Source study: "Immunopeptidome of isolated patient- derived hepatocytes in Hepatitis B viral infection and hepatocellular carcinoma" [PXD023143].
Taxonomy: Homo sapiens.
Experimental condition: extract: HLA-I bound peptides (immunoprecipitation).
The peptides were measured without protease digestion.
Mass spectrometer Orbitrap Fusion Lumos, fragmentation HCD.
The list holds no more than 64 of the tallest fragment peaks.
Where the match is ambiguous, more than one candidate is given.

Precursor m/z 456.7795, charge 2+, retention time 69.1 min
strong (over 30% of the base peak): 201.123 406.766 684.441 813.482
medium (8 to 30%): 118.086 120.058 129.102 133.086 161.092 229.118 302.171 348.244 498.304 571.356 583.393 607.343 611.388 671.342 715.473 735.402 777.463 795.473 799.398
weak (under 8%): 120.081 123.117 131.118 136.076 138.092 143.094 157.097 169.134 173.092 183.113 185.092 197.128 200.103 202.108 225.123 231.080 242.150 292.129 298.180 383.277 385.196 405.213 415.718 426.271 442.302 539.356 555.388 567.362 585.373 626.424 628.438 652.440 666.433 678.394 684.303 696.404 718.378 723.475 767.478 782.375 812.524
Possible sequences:
  VELRLPSV - 99%
PTMs: none | Theoretical neutral mass: 911.5440 Da | Matched intensity: 51% | Cleavages seen: 6 of 7 | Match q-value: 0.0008 | Measured neutral mass: 911.544 Da
Peak labels: 118.086 y1+, 302.171 y3+, 571.356 y5+, 684.441 y6+, 813.482 y7+, 229.118 b2+, 498.304 b4+, 611.388 b5+, 795.473 b7+, 666.433 y6-H2O+, 777.463 b7-H2O+, 201.123 a2+, 583.393 a5+, 767.478 a7+, 157.097 internal PS-CO, 185.092 internal PS, 383.277 internal LRL